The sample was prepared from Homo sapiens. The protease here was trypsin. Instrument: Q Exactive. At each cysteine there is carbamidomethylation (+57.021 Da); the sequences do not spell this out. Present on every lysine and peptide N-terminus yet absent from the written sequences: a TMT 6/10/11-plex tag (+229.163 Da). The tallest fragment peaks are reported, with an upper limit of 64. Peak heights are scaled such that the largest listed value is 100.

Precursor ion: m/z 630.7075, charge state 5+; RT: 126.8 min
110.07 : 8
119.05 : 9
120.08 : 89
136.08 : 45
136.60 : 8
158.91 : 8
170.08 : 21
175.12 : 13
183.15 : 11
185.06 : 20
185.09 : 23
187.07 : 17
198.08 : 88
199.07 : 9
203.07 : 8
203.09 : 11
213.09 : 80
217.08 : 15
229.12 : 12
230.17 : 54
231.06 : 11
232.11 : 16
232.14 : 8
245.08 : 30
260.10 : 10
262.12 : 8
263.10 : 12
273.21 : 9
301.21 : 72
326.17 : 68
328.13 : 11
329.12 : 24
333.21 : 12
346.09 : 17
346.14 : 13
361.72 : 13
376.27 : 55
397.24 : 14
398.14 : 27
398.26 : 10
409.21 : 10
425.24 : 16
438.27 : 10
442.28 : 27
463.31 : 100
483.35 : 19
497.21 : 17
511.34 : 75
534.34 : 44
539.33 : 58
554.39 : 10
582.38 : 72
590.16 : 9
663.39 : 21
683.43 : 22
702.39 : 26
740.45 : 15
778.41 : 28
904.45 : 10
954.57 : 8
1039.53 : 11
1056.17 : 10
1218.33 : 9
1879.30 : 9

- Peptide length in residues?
  25 residues in total.

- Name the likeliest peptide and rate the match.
  APLATGEDDDDEVPDLVENFDEASK - confident

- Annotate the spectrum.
  y2+ 463.31, immonium F 120.08, b3+ 511.34, b4+ 582.38, b1+ 301.21, internal-EVP 326.17, y1+ 376.27, whole tag 230.17, y3+ 534.34, y5+ 778.41, b5+ 683.43, y4+ 663.39, a3+ 483.35, internal-DDD 346.09, internal-VPDL 425.24, b6+ 740.45, y7+ 1039.53, b2+ 398.26, a4+ 554.39, a1+ 273.21

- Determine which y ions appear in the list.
  y1, y2, y3, y4, y5 and y7.